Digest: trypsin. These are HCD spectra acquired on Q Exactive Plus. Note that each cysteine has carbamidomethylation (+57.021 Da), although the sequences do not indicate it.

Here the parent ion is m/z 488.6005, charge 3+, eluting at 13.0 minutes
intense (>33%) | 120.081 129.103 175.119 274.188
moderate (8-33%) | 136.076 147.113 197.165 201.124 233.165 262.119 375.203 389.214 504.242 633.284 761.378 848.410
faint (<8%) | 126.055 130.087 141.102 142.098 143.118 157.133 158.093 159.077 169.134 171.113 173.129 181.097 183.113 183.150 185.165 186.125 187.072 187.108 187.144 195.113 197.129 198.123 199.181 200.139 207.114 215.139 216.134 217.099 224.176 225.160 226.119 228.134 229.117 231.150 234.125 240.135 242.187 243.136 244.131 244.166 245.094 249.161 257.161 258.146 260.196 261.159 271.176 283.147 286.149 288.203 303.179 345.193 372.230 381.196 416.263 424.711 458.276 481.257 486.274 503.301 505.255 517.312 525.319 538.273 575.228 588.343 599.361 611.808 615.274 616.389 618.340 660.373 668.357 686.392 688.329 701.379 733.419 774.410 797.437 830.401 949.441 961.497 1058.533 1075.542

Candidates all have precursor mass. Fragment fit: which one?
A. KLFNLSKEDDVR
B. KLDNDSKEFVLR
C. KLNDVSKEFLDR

Best fit: A
b and y ion matches: 20 for A, 5 for B and 4 for C.

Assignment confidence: confident
What each peak is: 274.188 y(2) | 120.081 imm. F | 175.119 y(1) | 633.284 y(5) | 848.410 y(7) | 262.119 int(FN) | 375.203 int(LFN) | 761.378 y(6) | 233.165 int(LF-CO) | 504.242 y(4) | 389.214 y(3) | 201.124 int(LS) | 486.274 b(4)-NH3 | 261.159 int(LF) | 158.093 y(1)-NH3 | 611.808 y(10)^2 | 200.139 int(NL-CO) | 216.134 int(SK) | 173.129 int(LS-CO) | 225.160 b(2)-NH3 | 257.161 y(2)-NH3 | 228.134 int(NL) | 961.497 y(8) | 1075.542 y(9) | 416.263 b(7)^2 | 538.273 y(9)^2 | 668.357 y(11)^2 | 224.176 b(2)-H2O | 615.274 y(5)-H2O | 183.113 int(LS-H2O) | 424.711 y(7)^2 | 198.123 int(SK-H2O) | 830.401 y(7)-H2O | 242.187 b(2) | 616.389 b(5) | 240.135 int(KE-H2O) | 258.146 int(KE) | 234.125 int(FN-CO) | 481.257 y(8)^2 | 381.196 y(6)^2 | 186.125 b(3)-H2O^2 | 195.113 y(3)^2 | 599.361 b(5)-NH3 | 686.392 b(6)-NH3 | 503.301 b(4) | 372.230 b(3)-NH3